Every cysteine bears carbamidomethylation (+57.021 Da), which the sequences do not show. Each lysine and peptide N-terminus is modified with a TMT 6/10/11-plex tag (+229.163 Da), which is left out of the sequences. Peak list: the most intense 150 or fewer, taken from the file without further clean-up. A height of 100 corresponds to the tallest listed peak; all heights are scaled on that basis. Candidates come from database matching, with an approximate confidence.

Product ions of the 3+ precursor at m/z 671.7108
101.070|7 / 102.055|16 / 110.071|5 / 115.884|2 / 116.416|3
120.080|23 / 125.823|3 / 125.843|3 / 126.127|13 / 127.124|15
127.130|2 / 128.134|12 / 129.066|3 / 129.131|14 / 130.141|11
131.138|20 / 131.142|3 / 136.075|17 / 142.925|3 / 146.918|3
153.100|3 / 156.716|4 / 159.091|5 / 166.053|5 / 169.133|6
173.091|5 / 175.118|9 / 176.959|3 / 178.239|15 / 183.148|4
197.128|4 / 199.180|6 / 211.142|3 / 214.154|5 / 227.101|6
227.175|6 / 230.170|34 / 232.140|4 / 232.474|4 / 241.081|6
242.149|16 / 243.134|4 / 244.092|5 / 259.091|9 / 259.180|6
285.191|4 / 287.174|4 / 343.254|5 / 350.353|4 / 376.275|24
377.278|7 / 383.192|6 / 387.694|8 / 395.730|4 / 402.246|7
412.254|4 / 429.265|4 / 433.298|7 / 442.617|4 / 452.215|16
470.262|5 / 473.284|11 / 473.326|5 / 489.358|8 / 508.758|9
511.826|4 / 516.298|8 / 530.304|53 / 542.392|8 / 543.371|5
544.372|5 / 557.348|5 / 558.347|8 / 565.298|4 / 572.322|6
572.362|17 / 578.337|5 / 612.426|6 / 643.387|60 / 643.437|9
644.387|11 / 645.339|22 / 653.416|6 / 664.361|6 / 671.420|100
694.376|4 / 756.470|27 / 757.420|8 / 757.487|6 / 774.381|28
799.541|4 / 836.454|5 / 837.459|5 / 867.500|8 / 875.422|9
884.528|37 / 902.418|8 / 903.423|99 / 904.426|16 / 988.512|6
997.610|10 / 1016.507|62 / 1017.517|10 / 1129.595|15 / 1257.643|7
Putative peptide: AGASEEELLQIIGAAVGR (high)
Modifications: only the fixed ones; Molecular formula: C84[13C]4H150N23[15N]O29; Theoretical neutral mass: 2012.1105 Da; Error: +0.0 ppm; Matched intensity: 60%; Bond coverage: 14 of 17; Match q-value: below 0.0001; Species: Felis catus; Neutral mass: 2012.111 Da; Residues whose order the peaks leave open: A1-A3, A15-V16
Fragment assignments:
y1	175.12
y2	232.14
y4	402.25
y5	473.28
y6	530.30
y7	643.39
y8	756.47
y9	884.53
y10	997.61
b3	429.27
b4	516.30
b5	645.34
b6	774.38
b7	903.42
b8	1016.51
b9	1129.60
b10	1257.64
y9-NH3	867.50
a7	875.42
a8	988.51
internal GA	129.07
internal LL-CO	199.18
internal LQ-CO	214.15
internal LL	227.18
internal EE-H2O	241.08
internal LQ	242.15
internal EL	243.13
internal EE	259.09
internal QIIG	412.25
imm Q	101.07
imm E	102.06
tag ion	230.17
reporter ion	126.13
reporter ion	127.12
reporter ion	127.13
reporter ion	128.13
reporter ion	129.13
reporter ion	130.14
reporter ion	131.14
reporter ion	131.14
y7+i	644.39
b7+i	904.43
b8+i	1017.52

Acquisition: This sample is of Felis catus origin. Enzyme used for proteolysis: trypsin. Tandem mass spectra were obtained on Orbitrap Fusion Lumos.